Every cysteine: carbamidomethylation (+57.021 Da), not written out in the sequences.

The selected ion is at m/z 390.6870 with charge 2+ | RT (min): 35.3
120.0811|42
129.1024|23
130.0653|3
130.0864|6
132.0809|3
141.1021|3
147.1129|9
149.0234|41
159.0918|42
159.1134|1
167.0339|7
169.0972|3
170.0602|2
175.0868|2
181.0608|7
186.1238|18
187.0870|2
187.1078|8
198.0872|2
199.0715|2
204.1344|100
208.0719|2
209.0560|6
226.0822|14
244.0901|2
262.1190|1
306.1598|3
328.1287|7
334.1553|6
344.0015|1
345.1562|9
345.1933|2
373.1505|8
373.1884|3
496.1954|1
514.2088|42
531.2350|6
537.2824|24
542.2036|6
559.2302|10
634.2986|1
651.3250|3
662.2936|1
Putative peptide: ENFWGK
ID confidence: 0.95
Close rivals: n/a
Calculated mass: 779.3602 Da | Mass error: -1.0 ppm
Peak assignments:
* 204.1344 = y(2)
* 120.0811 = imm(F)
* 159.0918 = imm(W)
* 537.2824 = y(4)
* 129.1024 = y(1)-H2O
* 186.1238 = y(2)-H2O
* 226.0822 = b(2)-H2O
* 559.2302 = b(4)-H2O
* 147.1129 = y(1)
* 187.1078 = y(2)-NH3
* 373.1505 = b(3)-H2O
* 130.0864 = y(1)-NH3
* 334.1553 = int(FW)
* 373.1884 = y(3)-NH3
* 306.1598 = int(FW-CO)
* 651.3250 = y(5)
* 244.0901 = b(2)
* 634.2986 = y(5)-NH3
* 262.1190 = int(NF)

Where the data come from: In terms of species, the sample is from Homo sapiens. Protein digestion was performed with trypsin. Fragmentation | HCD.